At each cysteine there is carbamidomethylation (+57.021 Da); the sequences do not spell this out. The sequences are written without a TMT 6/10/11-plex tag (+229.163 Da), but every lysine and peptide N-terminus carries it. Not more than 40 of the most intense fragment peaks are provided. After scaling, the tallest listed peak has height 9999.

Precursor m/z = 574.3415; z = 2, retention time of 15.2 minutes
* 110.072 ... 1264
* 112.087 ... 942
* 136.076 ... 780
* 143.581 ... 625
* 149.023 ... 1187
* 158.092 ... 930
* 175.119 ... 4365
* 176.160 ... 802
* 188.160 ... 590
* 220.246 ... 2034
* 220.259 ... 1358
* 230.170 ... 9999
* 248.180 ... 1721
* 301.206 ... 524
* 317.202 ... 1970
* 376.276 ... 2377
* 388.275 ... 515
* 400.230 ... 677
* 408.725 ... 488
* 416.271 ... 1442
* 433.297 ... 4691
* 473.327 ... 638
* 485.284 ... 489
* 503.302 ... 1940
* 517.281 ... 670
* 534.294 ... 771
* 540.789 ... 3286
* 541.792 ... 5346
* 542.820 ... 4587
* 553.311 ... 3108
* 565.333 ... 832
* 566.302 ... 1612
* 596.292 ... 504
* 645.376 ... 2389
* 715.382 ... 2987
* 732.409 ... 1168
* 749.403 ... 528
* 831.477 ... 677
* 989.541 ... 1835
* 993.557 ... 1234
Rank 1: SVSPDGK
Estimated confidence: 98%
Theoretical neutral mass: 1146.6650 Da; Cleavages seen: 5 of 6; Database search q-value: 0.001; Species: Oceanidesulfovibrio marinus; Termini: one end was not made by the enzyme; Residues whose order the peaks leave open: P4-D5
Ion assignments: 230.170 -> whole tag, 317.202 -> b(1), 376.276 -> y(1), 388.275 -> a(2), 416.271 -> b(2), 433.297 -> y(2), 503.302 -> b(3), 565.333 -> precursor-H2O^2, 645.376 -> y(4), 715.382 -> b(5), 732.409 -> y(5), 831.477 -> y(6)

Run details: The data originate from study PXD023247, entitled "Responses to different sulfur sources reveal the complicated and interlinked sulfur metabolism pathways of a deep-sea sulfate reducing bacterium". Sampled organism(s): Oceanidesulfovibrio marinus. The sample: run type: fraction series; strain: CS1; material: cells. Cleaved with trypsin. Precursors were fragmented using HCD; instrument: Q Exactive Plus.